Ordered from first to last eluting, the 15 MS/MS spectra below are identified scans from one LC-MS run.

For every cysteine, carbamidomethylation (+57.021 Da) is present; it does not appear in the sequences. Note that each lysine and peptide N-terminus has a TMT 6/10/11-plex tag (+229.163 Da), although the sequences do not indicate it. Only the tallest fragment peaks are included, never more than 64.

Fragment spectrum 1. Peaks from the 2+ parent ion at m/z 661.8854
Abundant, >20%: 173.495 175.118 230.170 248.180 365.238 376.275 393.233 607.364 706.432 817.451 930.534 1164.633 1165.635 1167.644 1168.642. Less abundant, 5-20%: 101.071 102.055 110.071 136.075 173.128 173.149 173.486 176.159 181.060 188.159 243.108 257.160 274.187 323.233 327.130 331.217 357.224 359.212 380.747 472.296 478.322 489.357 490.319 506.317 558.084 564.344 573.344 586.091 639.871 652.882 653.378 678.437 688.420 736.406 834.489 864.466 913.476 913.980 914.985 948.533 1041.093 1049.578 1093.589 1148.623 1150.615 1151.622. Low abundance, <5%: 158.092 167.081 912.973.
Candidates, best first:
* YLTVQNTVR (99%)
Annotation: {"101.071": "imm(Q)", "136.075": "imm(Y)", "158.092": "y1-17", "175.118": "y1", "230.170": "whole tag", "257.160": "y2-17", "274.187": "y2", "357.224": "y3-18", "365.238": "a1", "393.233": "b1", "478.322": "a2", "506.317": "b2", "607.364": "b3", "652.882": "parent-18(2+)", "653.378": "parent-18(2+) iso1", "678.437": "a4", "688.420": "b4-18", "706.432": "b4", "817.451": "y7", "834.489": "b5", "930.534": "y8", "948.533": "b6", "1049.578": "b7"}

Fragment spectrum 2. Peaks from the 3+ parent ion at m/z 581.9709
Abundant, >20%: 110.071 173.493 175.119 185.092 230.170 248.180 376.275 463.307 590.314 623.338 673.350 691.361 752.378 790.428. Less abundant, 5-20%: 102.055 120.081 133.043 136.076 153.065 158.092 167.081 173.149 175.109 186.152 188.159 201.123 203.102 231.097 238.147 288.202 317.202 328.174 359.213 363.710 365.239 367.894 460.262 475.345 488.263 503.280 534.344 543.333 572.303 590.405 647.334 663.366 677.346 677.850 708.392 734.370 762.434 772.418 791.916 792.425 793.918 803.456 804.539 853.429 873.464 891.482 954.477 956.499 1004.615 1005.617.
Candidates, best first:
* SWSTVTTECSK (99%)
Annotation: {"102.055": "imm(E)", "133.043": "imm(C(cam))", "175.109": "internal-TT-28", "185.092": "internal-TT-18", "201.123": "internal-TV", "203.102": "internal-TT", "230.170": "whole tag", "231.097": "internal-TE", "317.202": "b1", "376.275": "y1", "463.307": "y2", "503.280": "b2", "572.303": "b3-18", "590.314": "b3", "623.338": "y3", "663.366": "a4", "673.350": "b4-18", "691.361": "b4", "734.370": "y4-18", "752.378": "y4", "762.434": "a5", "772.418": "b5-18", "790.428": "b5", "853.429": "y5", "873.464": "b6-18", "891.482": "b6", "954.477": "y6"}

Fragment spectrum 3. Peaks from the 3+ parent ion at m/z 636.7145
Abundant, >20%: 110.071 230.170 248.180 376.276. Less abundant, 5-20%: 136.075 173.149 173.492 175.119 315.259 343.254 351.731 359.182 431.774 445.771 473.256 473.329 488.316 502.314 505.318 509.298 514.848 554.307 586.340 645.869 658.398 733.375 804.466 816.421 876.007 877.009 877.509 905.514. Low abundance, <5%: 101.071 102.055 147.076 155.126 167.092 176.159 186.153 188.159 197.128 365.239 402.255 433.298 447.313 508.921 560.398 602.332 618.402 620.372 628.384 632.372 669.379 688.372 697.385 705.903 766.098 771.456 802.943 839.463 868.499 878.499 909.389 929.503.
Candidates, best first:
* KDTSITGELEK (99%)
Annotation: {"102.055": "imm(E)", "230.170": "whole tag", "351.731": "b2(2+)", "376.276": "y1", "402.255": "b3(2+)", "445.771": "b4(2+)", "502.314": "b5(2+)", "505.318": "y2", "618.402": "y3", "645.869": "b8(2+)", "804.466": "y5", "905.514": "y6"}

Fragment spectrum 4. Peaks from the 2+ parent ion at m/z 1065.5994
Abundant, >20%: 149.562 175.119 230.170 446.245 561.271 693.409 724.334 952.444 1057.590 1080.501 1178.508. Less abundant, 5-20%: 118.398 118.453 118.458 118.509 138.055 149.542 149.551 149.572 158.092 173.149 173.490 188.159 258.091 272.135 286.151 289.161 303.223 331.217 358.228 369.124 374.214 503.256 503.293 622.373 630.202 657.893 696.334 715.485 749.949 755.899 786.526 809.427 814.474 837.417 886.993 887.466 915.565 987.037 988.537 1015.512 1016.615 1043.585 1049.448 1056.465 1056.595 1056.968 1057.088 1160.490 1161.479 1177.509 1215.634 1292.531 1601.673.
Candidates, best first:
* QKAETVQAALEEAQR (99%)
Annotation: {"158.092": "y1-17", "175.119": "y1", "230.170": "whole tag", "286.151": "y2-17", "358.228": "b1", "374.214": "y3", "503.256": "y4", "622.373": "b7(2+)", "657.893": "b8(2+)", "693.409": "b9(2+)", "715.485": "b2", "749.949": "b10(2+)", "786.526": "b3", "814.474": "b11(2+)", "886.993": "y14(2+)", "915.565": "b4", "1015.512": "y9", "1016.615": "b5", "1056.595": "parent-18(2+)", "1057.088": "parent-17(2+)", "1057.590": "parent-17(2+) iso1", "1215.634": "y11"}
Probable co-eluting peptide: TDDYLDQPCCETINR (2+, m/z 1064.98): y2 289.161, b2 446.245, y4 503.293, b3 561.271, b4 724.334, b5 837.417, b6 952.444, y8 1049.448, b7 1080.501, y9 1177.509, y10 1292.531

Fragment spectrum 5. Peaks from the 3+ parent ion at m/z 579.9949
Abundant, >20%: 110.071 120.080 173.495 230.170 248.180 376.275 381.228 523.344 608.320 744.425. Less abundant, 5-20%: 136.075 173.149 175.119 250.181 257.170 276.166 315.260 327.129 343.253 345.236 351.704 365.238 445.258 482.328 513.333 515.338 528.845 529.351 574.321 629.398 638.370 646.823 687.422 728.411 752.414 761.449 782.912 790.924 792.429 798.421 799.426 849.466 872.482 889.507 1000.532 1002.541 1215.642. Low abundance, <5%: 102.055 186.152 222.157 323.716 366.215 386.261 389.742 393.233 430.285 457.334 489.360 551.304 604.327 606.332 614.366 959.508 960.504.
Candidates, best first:
* LRFDQPNDFK (99%)
Annotation: {"120.080": "imm(F)", "230.170": "whole tag", "250.181": "b2(2+)", "315.260": "a1", "323.716": "b3(2+)", "327.129": "internal-PND", "343.253": "b1", "376.275": "y1", "381.228": "b4(2+)", "445.258": "b5(2+)", "482.328": "b2-17", "523.344": "y2", "574.321": "parent-17(3+)", "608.320": "b8(2+)", "629.398": "b3-17", "638.370": "y3", "744.425": "b4-17", "752.414": "y4", "761.449": "b4", "849.466": "y5", "872.482": "b5-17", "889.507": "b5", "959.508": "y6-18", "960.504": "y6-17"}

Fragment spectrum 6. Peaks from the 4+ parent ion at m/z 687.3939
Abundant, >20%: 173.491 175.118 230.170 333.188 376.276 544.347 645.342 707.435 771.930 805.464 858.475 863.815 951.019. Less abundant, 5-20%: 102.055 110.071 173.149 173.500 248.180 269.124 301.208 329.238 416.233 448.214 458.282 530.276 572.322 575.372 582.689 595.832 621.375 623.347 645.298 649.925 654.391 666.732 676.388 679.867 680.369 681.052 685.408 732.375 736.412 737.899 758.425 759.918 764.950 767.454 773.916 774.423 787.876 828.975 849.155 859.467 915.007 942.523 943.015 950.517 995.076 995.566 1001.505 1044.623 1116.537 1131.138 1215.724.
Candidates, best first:
* GTQEIAGDDKIELIKDGTR (99%)
Annotation: {"102.055": "imm(E)", "175.118": "y1", "230.170": "whole tag", "333.188": "y3", "448.214": "y4", "544.347": "y10(3+)", "582.689": "y11(3+)", "645.342": "b4", "758.425": "b5", "805.464": "y5", "858.475": "b12(2+)", "915.007": "b13(2+)", "995.076": "y14(2+)", "1001.505": "b8", "1116.537": "b9"}

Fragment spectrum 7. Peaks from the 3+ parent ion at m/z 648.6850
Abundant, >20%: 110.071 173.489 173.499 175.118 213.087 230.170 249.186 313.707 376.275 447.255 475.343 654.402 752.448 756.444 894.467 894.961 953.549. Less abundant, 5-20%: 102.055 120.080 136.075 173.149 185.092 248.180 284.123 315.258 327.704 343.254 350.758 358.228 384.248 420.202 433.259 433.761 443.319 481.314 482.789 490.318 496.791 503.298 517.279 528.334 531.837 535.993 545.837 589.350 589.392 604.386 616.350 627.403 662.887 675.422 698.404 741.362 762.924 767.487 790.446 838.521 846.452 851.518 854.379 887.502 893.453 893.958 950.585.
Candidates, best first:
* LKFNESFAEMNR (90%)
Annotation: {"102.055": "imm(E)", "120.080": "imm(F)", "175.118": "y1", "230.170": "whole tag", "315.258": "a1", "343.254": "b1", "350.758": "b2(2+)", "420.202": "y3", "481.314": "b4(2+)", "545.837": "b5(2+)", "589.350": "b6(2+)", "662.887": "b7(2+)", "698.404": "b8(2+)", "762.924": "b9(2+)", "854.379": "y7"}
Probable co-eluting peptide: QIGVEHVVVYVNK (3+, m/z 648.06): y1 376.275, y2 490.318, b3 528.334, b4 627.403, y4 752.448, b5 756.444, y5 851.518, y6 950.585

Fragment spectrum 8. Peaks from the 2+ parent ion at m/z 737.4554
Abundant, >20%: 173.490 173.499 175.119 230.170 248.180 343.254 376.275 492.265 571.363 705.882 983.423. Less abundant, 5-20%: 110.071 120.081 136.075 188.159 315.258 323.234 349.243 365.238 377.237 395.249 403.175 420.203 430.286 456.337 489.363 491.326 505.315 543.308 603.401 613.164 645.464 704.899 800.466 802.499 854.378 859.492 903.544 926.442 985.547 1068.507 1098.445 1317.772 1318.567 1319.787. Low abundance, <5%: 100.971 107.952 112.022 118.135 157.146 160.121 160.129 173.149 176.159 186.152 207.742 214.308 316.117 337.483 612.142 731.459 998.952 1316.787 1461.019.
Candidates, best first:
* LLDTAGANLK (99%)
Annotation: {"230.170": "whole tag", "315.258": "a1", "343.254": "b1", "376.275": "y1", "456.337": "b2", "489.363": "y2", "571.363": "b3", "603.401": "y3", "731.459": "y5", "800.466": "b6", "802.499": "y6", "903.544": "y7", "985.547": "b8"}

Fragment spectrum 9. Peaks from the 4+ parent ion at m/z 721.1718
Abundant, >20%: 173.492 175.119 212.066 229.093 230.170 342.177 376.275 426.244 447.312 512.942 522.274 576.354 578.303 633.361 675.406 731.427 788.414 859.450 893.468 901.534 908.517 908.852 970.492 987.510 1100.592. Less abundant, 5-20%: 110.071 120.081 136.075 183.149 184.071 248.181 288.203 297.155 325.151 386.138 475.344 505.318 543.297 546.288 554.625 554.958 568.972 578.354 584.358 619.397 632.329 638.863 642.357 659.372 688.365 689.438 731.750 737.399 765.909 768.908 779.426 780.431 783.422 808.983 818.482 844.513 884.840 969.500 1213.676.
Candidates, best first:
* YSEALKDAQEKLELAEK (90%)
Annotation: {"136.075": "imm(Y)", "230.170": "whole tag", "376.275": "y1", "505.318": "y2", "576.354": "y3", "633.361": "b7(2+)", "689.438": "y4", "731.750": "b13(3+)", "808.983": "y10(2+)", "818.482": "y5"}
Probable co-eluting peptide: TPVGFIGVGNM(ox)GNPMAK (3+, m/z 722.06): y2 447.312, y3 578.354, b4 584.358, y4 675.406, b5 731.427, b6 844.513, b7 901.534

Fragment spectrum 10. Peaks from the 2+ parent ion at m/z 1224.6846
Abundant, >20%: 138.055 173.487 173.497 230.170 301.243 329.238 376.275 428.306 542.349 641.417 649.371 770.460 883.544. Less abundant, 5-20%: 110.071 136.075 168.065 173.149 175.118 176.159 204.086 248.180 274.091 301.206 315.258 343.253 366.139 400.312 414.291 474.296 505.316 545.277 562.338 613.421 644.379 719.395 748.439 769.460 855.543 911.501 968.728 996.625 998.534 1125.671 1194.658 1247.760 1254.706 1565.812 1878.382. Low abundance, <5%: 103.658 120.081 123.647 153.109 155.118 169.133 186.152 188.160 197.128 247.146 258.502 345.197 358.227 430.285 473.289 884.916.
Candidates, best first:
* VVNVEIIEEPVSYVSGEK (99%)
Annotation: {"136.075": "imm(Y)", "169.133": "internal-PV-28", "197.128": "internal-PV", "230.170": "whole tag", "301.243": "a1", "329.238": "b1", "376.275": "y1", "400.312": "a2", "428.306": "b2", "505.316": "y2", "542.349": "b3", "562.338": "y3", "613.421": "a4", "641.417": "b4", "649.371": "y4", "748.439": "y5", "770.460": "b5", "855.543": "a6", "883.544": "b6", "911.501": "y6", "996.625": "b7", "998.534": "y7", "1125.671": "b8", "1194.658": "y9", "1254.706": "b9", "1565.812": "y12"}

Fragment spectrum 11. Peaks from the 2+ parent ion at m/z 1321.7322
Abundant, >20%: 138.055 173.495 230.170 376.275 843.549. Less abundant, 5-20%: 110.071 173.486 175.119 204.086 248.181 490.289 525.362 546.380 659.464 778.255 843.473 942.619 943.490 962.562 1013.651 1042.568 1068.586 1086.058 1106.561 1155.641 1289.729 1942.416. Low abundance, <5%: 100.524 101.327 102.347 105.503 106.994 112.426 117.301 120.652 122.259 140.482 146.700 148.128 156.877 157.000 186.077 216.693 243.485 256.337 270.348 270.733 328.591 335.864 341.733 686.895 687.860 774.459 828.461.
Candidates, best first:
* M(ox)LVSSEDVLHSWAVPSLGLK (90%)
Annotation: {"110.071": "imm(H)", "230.170": "whole tag", "376.275": "y1", "490.289": "b2", "525.362": "b3-64", "546.380": "y3", "659.464": "y4", "828.461": "b6-64", "843.549": "y6", "942.619": "y7", "943.490": "b7-64", "1013.651": "y8", "1042.568": "b8-64", "1068.586": "y18-17(2+)", "1106.561": "b8", "1155.641": "b9-64", "1289.729": "parent-64(2+)"}

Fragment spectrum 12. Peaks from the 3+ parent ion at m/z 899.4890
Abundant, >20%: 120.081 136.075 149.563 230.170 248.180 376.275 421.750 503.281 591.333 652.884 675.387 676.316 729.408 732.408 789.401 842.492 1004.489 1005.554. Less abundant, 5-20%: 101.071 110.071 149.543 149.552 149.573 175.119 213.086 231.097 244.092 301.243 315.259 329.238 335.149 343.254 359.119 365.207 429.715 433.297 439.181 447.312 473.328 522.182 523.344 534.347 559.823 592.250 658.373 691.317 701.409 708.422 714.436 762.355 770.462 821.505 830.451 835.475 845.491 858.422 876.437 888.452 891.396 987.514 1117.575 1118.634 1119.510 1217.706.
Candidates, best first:
* GSVAGGAIYLVYDQDLLGPSDK (90%)
Annotation: {"101.071": "imm(Q)", "136.075": "imm(Y)", "230.170": "whole tag", "359.119": "internal-DQD", "376.275": "y1", "522.182": "internal-YDQD", "658.373": "b6", "675.387": "y4", "701.409": "a7", "729.408": "b7", "732.408": "y5", "842.492": "b8", "845.491": "y6", "1005.554": "b9", "1118.634": "b10", "1217.706": "b11"}

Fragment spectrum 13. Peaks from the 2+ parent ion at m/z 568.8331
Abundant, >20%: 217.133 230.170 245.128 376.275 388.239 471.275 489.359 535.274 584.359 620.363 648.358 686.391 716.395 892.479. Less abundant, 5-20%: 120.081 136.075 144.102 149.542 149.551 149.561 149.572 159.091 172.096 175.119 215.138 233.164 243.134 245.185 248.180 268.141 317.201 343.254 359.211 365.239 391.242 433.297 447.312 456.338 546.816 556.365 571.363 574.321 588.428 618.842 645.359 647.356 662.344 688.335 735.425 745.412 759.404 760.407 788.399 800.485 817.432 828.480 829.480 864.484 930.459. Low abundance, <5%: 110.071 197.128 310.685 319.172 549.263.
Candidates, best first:
* SAM(ox)IPFIL (99%)
Annotation: {"120.081": "imm(F)", "230.170": "whole tag", "245.185": "y2", "317.201": "b1", "388.239": "b2", "471.275": "b3-64", "535.274": "b3", "584.359": "b4-64", "620.363": "a4", "648.358": "b4", "745.412": "b5", "828.480": "b6-64", "864.484": "a6", "892.479": "b6"}

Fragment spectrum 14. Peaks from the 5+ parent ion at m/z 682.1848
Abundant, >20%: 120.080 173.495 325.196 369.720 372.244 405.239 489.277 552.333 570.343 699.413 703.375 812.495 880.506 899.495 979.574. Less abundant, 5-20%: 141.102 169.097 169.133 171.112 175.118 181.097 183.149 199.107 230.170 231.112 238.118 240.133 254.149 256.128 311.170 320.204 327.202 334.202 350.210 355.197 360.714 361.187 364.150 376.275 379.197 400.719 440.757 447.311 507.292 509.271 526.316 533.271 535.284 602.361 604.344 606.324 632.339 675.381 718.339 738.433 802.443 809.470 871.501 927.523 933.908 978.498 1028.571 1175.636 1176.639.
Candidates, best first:
* AAPTPAAAVPPPSPGVAPVPTGVFTDIPISNIR (90%)
Annotation: {"120.080": "imm(F)", "141.102": "internal-AP-28", "169.097": "internal-AP", "171.112": "internal-AV", "175.118": "y1", "181.097": "internal-PT-18", "199.107": "internal-PT", "230.170": "whole tag", "238.118": "internal-PTG-18", "240.133": "internal-PAA", "254.149": "internal-PGV", "256.128": "internal-PTG", "311.170": "internal-PAAA", "350.210": "y6(2+)", "355.197": "internal-VPTG", "364.150": "internal-FTD", "372.244": "b2", "379.197": "internal-PPPS", "489.277": "y4", "507.292": "internal-PAAAVP", "509.271": "internal-PTPAAA", "533.271": "internal-PPPSPG", "535.284": "internal-PPSPGV", "552.333": "b4-18", "570.343": "b4", "602.361": "y5", "699.413": "y6", "738.433": "b6", "809.470": "b7", "812.495": "y7", "880.506": "b8", "927.523": "y8", "979.574": "b9", "1028.571": "y9", "1175.636": "y10", "1176.639": "y10 iso1"}

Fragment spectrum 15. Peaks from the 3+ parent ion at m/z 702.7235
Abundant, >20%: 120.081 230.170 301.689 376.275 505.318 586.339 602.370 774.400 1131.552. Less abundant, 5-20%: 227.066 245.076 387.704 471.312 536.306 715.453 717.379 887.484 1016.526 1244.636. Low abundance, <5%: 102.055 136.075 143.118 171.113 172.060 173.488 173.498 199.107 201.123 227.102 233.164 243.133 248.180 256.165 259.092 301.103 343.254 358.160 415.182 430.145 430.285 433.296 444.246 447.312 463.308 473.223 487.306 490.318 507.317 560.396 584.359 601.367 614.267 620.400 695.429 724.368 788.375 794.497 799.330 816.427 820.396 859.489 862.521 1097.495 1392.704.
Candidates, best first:
* LQDMGLEDLFIPEK (99%)
Annotation: {"102.055": "imm(E)", "120.081": "imm(F)", "143.118": "internal-GL-28", "171.113": "internal-GL", "199.107": "internal-PE-28", "227.066": "internal-ED-18", "227.102": "internal-PE", "230.170": "whole tag", "243.133": "internal-LE", "245.076": "internal-ED", "301.689": "y3(2+)", "343.254": "b1", "358.160": "internal-LED", "376.275": "y1", "415.182": "internal-GLED", "471.312": "b2", "487.306": "y2-18", "505.318": "y2", "584.359": "y3-18", "586.339": "b3", "602.370": "y3", "715.453": "y4", "717.379": "b4", "774.400": "b5", "859.489": "a6", "862.521": "y5", "887.484": "b6", "1016.526": "b7", "1131.552": "b8", "1244.636": "b9"}

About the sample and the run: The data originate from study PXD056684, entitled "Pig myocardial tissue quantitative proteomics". Organism(s): Sus scrofa domesticus. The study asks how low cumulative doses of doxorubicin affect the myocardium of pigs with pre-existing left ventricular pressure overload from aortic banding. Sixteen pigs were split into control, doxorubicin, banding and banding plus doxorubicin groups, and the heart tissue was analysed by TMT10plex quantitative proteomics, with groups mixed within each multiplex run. Sample details: strain: Large White; material: myocardial tissue. Protein cleavage by trypsin. Instrument = Orbitrap Fusion; fragmentation = HCD.